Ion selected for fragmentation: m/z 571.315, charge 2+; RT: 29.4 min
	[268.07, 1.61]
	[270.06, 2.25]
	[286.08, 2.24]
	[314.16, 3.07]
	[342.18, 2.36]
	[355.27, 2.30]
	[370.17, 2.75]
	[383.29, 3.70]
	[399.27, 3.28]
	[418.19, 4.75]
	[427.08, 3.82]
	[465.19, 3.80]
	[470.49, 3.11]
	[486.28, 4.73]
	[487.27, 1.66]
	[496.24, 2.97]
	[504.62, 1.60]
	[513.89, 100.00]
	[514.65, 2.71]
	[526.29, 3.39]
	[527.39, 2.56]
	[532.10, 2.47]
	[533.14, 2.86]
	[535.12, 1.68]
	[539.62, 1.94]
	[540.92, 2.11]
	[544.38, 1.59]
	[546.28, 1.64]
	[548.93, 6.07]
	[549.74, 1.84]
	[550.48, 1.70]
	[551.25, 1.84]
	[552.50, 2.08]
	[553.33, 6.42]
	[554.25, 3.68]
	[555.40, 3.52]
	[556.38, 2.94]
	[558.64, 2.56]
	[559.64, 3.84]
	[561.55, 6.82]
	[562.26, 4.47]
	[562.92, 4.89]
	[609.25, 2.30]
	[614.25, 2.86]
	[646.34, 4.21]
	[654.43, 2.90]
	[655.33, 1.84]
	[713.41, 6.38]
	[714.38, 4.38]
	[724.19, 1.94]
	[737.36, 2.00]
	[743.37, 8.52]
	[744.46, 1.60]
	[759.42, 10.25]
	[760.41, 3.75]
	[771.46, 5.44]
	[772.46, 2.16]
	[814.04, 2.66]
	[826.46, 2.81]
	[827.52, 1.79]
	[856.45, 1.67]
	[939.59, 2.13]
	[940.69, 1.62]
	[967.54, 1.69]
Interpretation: DPGIILDKDR (almost certain, 99%)
Theoretical neutral mass: 1140.6139 Da | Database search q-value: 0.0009 | Protein: Putative diacylated glycolipid transporter LprF (lprF, P9WK47) | Protein positions: 151-160 | Peptide ends: one end was not made by the enzyme
Interpreted peaks:
| m/z | ion |
|---|---|
| 513.89 | y9++ |
| 759.42 | y6 |
| 418.19 | y3 |
| 646.34 | y5 |
| 760.41 | y6 13C |
| 383.29 | b4 |
| 496.24 | b5 |
| 533.14 | y4 |
| 609.25 | b6 |
| 355.27 | a4 |
| 270.06 | b3 |

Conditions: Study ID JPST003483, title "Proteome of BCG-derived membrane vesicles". In terms of species, the sample is from Mycobacterium tuberculosis variant bovis BCG. Recorded for this sample: strain: BCG; material: membrane vesicles; extract: SDS-PAGE in-gel tryptic digest. The peptides come from proteins digested with trypsin. The peptides were measured on LTQ Orbitrap Velos Pro. Fragment m/z values are accurate only to about 0.5.